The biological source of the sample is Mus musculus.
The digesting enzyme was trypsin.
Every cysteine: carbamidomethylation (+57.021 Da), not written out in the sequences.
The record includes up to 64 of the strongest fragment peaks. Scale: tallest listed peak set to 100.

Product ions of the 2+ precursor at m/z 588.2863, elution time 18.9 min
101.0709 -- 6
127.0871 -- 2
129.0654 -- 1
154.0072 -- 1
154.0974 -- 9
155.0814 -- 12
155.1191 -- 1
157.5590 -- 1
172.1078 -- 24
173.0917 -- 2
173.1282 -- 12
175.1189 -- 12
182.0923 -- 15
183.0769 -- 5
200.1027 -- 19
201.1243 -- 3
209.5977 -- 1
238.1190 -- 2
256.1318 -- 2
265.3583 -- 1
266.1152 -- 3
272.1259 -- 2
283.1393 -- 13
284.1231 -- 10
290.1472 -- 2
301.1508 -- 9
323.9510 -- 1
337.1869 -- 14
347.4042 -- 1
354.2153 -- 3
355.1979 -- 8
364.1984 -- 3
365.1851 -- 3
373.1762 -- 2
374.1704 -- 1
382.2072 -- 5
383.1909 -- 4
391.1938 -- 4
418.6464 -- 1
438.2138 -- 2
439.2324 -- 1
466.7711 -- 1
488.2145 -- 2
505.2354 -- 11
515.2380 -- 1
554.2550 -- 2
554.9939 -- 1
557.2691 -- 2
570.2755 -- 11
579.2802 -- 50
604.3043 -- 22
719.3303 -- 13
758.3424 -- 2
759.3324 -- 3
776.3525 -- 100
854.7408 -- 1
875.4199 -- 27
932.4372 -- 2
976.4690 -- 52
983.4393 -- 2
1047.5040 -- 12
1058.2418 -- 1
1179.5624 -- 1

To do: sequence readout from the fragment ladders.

Precursor m/z 588.2863, charge 2+, neutral mass 1174.558 Da.

y series from the C-terminal end, starting value H2O + H+ (19.018):
y1 175.1189: +156.1011 = R
y2 290.1472: +115.0283 = D
y3 391.1938: +101.0466 = T
y4 505.2354: +114.0416 = N
y5 604.3043: +99.0689 = V
y6 719.3303: +115.0260 = D
y7 776.3525: +57.0222 = G
y8 875.4199: +99.0674 = V
y9 976.4690: +101.0491 = T
y10 1047.5040: +71.0350 = A
From: last y ion; to: whole peptide (MH+); difference: 128.06 = Q

b ions read from the N-terminal end; the starting point is a proton (1.007):
b2 200.1027: +199.0954 = a gap, perhaps A + Q
b3 301.1508: +101.0481 = T

Spectrum assigned to QATVGDVNTDR (calc. 1174.558 Da).

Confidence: almost certain
Annotation:
175.1189,y1
290.1472,y2
391.1938,y3
505.2354,y4
604.3043,y5
719.3303,y6
776.3525,y7
875.4199,y8
438.2138,y8++
976.4690,y9
1047.5040,y10
200.1027,b2
301.1508,b3
374.1704,y3-NH3
488.2145,y4-NH3
758.3424,y7-H2O
759.3324,y7-NH3
182.0923,b2-H2O
183.0769,b2-NH3
283.1393,b3-H2O
284.1231,b3-NH3
382.2072,b4-H2O
383.1909,b4-NH3
439.2324,b5-H2O
554.2550,b6-H2O
983.4393,b10-H2O
101.0709,a1
172.1078,a2
579.2802,p-H2O++
155.0814,int AT-H2O
173.0917,int AT
173.1282,int TV-CO
201.1243,int TV
272.1259,int VGD